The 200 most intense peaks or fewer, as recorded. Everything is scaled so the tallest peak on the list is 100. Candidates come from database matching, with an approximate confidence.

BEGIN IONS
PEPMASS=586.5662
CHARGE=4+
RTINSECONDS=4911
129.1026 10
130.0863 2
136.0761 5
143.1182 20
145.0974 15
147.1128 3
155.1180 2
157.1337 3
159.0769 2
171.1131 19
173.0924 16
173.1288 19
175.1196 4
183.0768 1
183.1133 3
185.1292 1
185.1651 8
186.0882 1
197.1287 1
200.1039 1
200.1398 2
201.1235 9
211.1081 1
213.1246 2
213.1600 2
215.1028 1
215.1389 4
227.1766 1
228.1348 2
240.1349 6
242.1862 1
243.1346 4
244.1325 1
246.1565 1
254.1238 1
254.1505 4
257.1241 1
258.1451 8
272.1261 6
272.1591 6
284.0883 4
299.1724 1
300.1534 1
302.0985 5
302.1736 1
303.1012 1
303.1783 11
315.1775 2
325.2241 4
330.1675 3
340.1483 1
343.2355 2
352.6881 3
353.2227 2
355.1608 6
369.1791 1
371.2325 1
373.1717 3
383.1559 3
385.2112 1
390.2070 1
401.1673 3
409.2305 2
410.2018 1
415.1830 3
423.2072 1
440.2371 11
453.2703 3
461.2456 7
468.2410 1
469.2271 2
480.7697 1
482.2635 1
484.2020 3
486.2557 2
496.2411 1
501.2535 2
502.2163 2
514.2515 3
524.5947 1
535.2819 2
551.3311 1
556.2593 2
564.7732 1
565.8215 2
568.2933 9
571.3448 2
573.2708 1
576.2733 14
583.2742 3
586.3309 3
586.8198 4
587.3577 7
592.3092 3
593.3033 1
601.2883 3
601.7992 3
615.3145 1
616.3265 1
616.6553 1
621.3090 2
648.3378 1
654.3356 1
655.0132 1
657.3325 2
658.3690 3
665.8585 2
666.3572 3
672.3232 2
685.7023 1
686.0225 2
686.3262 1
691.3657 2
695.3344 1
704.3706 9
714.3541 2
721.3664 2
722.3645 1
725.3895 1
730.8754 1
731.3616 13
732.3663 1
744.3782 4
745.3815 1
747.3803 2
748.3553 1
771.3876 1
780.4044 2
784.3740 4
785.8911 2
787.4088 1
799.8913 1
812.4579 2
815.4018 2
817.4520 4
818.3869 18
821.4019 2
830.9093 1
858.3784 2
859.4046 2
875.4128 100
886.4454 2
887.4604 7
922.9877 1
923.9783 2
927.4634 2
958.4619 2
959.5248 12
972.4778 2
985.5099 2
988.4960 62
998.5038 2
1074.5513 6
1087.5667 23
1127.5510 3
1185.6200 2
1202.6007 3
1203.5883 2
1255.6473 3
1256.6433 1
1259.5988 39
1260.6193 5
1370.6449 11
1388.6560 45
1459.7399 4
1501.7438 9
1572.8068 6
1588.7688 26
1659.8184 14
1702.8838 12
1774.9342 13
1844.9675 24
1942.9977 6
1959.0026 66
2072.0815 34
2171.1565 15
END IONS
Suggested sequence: TAVINAASGRQTVDAALKDAQSR
Reliability: 99%
Mods: none; Molecular formula: C96H167N33O35; Precursor error: +2.3 ppm; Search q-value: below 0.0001
Identified fragments:
175.1196 → y(1)
390.2070 → y(3)
461.2456 → y(4)
576.2733 → y(5)
704.3706 → y(6)
352.6881 → y(6)²⁺
817.4520 → y(7)
409.2305 → y(7)²⁺
959.5248 → y(9)
1074.5513 → y(10)
468.2410 → y(13)³⁺
1702.8838 → y(16)
568.2933 → y(16)³⁺
887.4604 → y(17)²⁺
1844.9675 → y(18)
922.9877 → y(18)²⁺
1959.0026 → y(19)
2072.0815 → y(20)
691.3657 → y(20)³⁺
2171.1565 → y(21)
173.0924 → b(2)
272.1591 → b(3)
254.1505 → b(3)-H2O
482.2635 → b(5)-NH3
145.0974 → a(2)
257.1241 → internal NAA
299.1724 → internal INA
Likely interfering peptide: VASLEGDVLGSYQHGAR, charge 3, m/z 586.97; its peaks: b(2) 171.1131, y(2) 246.1565, b(3) 258.1451, y(3) 303.1783, y(4) 440.2371, b(7) 672.3232, y(6) 731.3616, b(8) 771.3876, y(7) 818.3869, y(8) 875.4128, y(9) 988.4960, y(10) 1087.5667, y(13) 1388.6560, y(14) 1501.7438, y(15) 1588.7688

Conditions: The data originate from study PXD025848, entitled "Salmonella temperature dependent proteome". This one is from Salmonella enterica subsp. enterica serovar Typhimurium str. 14028S. For digestion, trypsin was used. For these measurements the instrument was Q Exactive.